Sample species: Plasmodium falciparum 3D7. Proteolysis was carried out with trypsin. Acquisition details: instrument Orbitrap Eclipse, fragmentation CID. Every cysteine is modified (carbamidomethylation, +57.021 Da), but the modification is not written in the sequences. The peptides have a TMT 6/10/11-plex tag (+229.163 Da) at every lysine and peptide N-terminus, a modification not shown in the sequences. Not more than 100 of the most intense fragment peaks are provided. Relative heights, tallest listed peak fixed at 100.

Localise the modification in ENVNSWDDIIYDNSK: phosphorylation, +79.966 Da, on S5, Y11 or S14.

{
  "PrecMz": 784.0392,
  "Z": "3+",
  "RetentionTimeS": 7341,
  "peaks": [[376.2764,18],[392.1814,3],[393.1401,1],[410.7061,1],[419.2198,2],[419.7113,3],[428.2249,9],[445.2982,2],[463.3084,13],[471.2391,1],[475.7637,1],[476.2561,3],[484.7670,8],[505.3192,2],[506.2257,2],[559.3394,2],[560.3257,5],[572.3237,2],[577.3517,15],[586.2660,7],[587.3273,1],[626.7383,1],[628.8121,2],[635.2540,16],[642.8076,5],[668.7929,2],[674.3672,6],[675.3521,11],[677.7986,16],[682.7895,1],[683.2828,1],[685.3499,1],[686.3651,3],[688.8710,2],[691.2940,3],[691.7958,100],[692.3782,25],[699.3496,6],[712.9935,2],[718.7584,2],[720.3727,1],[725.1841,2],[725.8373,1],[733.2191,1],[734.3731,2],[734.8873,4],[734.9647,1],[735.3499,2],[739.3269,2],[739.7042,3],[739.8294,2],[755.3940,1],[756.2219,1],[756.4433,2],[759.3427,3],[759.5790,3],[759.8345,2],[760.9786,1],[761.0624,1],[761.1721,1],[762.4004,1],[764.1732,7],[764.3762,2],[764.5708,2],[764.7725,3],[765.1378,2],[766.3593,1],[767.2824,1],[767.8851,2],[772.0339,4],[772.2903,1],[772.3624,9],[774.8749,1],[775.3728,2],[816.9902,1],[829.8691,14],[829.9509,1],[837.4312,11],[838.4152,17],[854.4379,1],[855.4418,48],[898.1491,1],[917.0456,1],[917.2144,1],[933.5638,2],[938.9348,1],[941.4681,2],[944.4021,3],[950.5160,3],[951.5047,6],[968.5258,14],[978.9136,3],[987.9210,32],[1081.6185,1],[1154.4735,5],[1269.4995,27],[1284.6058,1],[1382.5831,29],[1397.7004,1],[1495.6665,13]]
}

Site assignment: S5 (ENVNS(ph)WDDIIYDNSK). When tested against y5 at 855.4418, b8 at 1269.4995 and b9 at 1382.5831, the placement at S5 holds and the placement at Y11 does not. The assignment to S5 agrees with y5 at 855.4418, b8 at 1269.4995 and b9 at 1382.5831, while the assignment to S14 does not.

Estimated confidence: 0.99
Peak annotations: y5 = 855.4418, b9 = 1382.5831, b8 = 1269.4995, y4 = 692.3782, y1 = 376.2764, y5-NH3 = 838.4152, y3 = 577.3517, y6 = 968.5258, b10 = 1495.6665, y2 = 463.3084, y5-H2O = 837.4312, y4-NH3 = 675.3521, y5++ = 428.2249, y6++ = 484.7670, y4-H2O = 674.3672, y6-NH3 = 951.5047, b7 = 1154.4735, y3-NH3 = 560.3257, y6-NH3++ = 476.2561, b4 = 686.3651, y6-H2O = 950.5160, y5-NH3++ = 419.7113, internal IYD = 392.1814, b6-H3PO4 = 941.4681, y2-H2O = 445.2982, y3-H2O = 559.3394, y5-H2O++ = 419.2198, b3 = 572.3237, internal IYDN = 506.2257, b5-H3PO4 = 755.3940, y6-H2O++ = 475.7637, internal YDN = 393.1401, y7 = 1081.6185, b9-H3PO4 = 1284.6058, b10-H3PO4 = 1397.7004